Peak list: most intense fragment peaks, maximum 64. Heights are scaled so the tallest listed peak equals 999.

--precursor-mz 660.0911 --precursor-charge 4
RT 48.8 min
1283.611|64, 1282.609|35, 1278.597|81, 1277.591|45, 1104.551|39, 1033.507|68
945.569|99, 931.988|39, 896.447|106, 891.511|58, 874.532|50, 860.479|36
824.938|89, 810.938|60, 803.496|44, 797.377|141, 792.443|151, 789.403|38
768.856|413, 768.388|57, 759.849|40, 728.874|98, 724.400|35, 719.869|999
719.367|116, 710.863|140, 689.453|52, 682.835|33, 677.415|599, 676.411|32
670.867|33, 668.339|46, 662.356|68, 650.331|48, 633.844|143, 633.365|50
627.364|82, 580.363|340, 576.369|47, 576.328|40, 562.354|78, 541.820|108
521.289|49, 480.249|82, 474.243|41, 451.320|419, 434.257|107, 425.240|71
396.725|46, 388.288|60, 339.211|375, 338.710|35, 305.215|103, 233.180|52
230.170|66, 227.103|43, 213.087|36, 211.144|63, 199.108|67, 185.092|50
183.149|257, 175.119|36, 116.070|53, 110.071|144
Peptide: [TMTpro]-ESEK[TMTpro]S[Phospho]DGDPIVDPEK[TMTpro] 99%
Formula: C92[13C]21H185N20[15N]6O42P
Precursor mass error: -1.9 ppm
Matched intensity: 69%
Bonds covered: 11 of 14
Protein match: SWI/SNF complex subunit SMARCC2 (SMARCC2, Q8TAQ2)
Protein positions: 809-823
Species: Homo sapiens
Assignments:
* 183.149 = PI-CO internal
* 185.092 = DP-CO internal
* 199.108 = PE-CO internal
* 211.144 = PI internal
* 213.087 = DP internal
* 227.103 = PE internal
* 305.215 = whole tag
* 339.211 = y3(2+)
* 396.725 = y4(2+)
* 425.240 = DPIV internal
* 434.257 = b1
* 451.320 = y1
* 521.289 = b2
* 541.820 = b4(2+)
* 562.354 = y2-H2O
* 576.328 = b5-H3PO4(2+)
* 580.363 = y2
* 633.844 = b6-H3PO4(2+)
* 650.331 = b3
* 662.356 = b7-H3PO4(2+)
* 677.415 = y3
* 682.835 = b6(2+)
* 719.869 = b8-H3PO4(2+)
* 759.849 = b8-H2O(2+)
* 768.856 = b8(2+)
* 792.443 = y4
* 824.938 = b10-H3PO4(2+)
* 891.511 = y5
* 931.988 = b12-H3PO4(2+)

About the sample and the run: The sample derives from Homo sapiens. Sample conditions: strain: HEC-50B; material: cells; time: 12 days culture; extract: phosphopeptides (Fe-NTA enrichment); mixed conditions: wild type and MAPK14 knockout, 2D monolayer and 3D spheroid; fraction: 1. The peptides come from proteins digested with trypsin. The fragmentation method was HCD, and the measurements were made on Orbitrap Exploris 480.